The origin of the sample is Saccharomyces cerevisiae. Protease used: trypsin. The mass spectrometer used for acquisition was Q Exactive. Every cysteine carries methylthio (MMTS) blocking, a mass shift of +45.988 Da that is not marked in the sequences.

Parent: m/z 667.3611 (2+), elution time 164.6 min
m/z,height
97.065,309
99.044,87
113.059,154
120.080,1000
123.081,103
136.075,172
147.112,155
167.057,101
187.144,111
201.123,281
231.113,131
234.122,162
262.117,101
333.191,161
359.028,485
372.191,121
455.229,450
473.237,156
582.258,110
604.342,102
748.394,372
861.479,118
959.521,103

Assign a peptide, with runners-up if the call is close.
(pyro)-QLFTLSSLQWK
Conf.: 99%

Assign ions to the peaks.
y1 147.112; y2 333.191; y6 748.394; y7 861.479; b3 372.191; b4 473.237; b4-H2O 455.229; int. LS 201.123; imm(F) 120.080

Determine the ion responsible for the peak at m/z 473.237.
For m/z 473.237, the assignment is b4: the first 4 residues (QLFT), charge 1+.

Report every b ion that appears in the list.
b3 and b4.

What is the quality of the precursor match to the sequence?
With a calculated m/z of 667.3612, the error comes to -0.1 ppm.